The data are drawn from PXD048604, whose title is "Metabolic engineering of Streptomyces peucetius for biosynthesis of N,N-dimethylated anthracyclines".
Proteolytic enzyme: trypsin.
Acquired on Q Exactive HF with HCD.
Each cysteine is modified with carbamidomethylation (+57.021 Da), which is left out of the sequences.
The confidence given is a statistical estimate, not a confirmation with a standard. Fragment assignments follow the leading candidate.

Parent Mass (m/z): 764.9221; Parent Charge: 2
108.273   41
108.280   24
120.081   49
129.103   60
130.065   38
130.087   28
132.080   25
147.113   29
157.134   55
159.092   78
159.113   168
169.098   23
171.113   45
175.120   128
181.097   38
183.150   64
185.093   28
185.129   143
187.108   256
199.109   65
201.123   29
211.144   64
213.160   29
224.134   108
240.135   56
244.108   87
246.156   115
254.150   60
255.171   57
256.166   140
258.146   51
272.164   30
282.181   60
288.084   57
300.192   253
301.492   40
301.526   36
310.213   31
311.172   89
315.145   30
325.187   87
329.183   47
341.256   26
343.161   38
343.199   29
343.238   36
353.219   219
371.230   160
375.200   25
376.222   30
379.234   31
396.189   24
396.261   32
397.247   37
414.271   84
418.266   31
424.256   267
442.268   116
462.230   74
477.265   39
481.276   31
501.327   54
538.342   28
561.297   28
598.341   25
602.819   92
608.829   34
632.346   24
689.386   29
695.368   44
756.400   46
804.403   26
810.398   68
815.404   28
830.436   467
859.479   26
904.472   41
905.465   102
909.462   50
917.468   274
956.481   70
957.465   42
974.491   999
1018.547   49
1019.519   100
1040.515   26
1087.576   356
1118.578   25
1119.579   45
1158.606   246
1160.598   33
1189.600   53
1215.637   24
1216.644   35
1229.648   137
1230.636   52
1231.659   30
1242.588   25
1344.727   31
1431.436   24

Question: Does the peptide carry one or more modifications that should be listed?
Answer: No, there is none to report.

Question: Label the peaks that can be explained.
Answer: 175.12 = y1 +R; 246.16 = y2 +A; 375.20 = y3 +E; 462.23 = y4 +S; 561.30 = y5 +V; 830.44 = y8 +PTA; 917.47 = y9 +S; 974.49 = y10 +G; 1087.58 = y11 +L; 1158.61 = y12 +A; 1229.65 = y13 +A; 187.11 = b2 +SV; 300.19 = b3 +L; 371.23 = b4 +A; 442.27 = b5 +A; 956.48 = y10-18; 957.47 = y10-17; 169.10 = b2-18; 282.18 = b3-18; 353.22 = b4-18; 424.26 = b5-18; 159.11 = a2; 414.27 = a5; 756.40 = precursor-17(2+); 157.13 = int(LA-28); 171.11 = int(LG); 181.10 = int(PT-18); 185.09 = int(SP); 185.13 = int(LA); 199.11 = int(PT); 213.16 = int(VL); 240.14 = int(LGS-18); 256.17 = int(LAA); 258.15 = int(LGS); 329.18 = int(ALGS); 343.16 = int(GSPT)

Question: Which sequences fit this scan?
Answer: SVLAALGSPTAVSEAR
Estimated confidence: 99%
Probable second peptide in the scan: WGAPTITNDGVSIAK (2+), giving 147.11 = y1; 244.11 = b2; 315.15 = b3; 418.27 = y4; 689.39 = y7; 904.47 = y9